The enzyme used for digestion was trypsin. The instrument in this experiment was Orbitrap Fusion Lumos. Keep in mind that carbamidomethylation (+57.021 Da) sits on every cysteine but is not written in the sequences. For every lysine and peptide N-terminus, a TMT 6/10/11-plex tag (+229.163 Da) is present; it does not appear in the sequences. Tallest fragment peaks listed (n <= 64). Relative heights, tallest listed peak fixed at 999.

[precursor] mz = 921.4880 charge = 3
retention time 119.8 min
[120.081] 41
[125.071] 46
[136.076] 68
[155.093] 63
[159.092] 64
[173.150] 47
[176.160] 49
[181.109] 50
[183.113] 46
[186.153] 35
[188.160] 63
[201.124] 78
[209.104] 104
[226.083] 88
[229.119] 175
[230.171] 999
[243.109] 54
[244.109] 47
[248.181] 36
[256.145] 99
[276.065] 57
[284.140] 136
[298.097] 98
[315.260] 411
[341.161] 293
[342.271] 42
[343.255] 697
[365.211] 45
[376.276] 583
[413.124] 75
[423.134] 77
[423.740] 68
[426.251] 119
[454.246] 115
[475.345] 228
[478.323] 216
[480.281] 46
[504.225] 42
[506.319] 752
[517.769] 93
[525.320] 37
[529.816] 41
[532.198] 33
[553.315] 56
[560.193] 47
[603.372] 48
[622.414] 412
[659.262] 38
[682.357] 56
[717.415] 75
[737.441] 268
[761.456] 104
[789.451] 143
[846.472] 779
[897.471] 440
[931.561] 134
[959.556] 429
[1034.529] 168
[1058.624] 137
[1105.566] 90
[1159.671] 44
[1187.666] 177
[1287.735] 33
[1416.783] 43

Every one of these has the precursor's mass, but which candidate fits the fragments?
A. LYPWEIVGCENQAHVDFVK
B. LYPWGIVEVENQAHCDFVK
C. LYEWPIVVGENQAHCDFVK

Option B, LYPWGIVEVENQAHCDFVK. Matched b and y ions by option: 9 for A, 16 for B and 10 for C.

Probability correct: 99%
Matched peaks:
376.28  y1
475.35  y2
622.41  y3
737.44  y4
897.47  y5
1034.53  y6
517.77  y6++
1105.57  y7
343.26  b1
506.32  b2
603.37  b3
789.45  b4
846.47  b5
959.56  b6
1058.62  b7
1187.67  b8
315.26  a1
478.32  a2
761.46  a4
931.56  a6
1159.67  a8
181.11  AH-CO internal
201.12  VE-CO internal
209.10  AH internal
229.12  VE internal
243.11  NQ internal
244.11  WG internal
256.15  PW-CO internal
276.07  CD internal
284.14  PW internal
298.10  HC internal
341.16  PWG internal
413.12  HCD internal
423.13  CDF internal
454.25  PWGI internal
504.23  YPWG internal
553.32  PWGIV internal
560.19  HCDF internal
682.36  PWGIVE internal
120.08  F immonium
136.08  Y immonium
159.09  W immonium
230.17  cleaved tag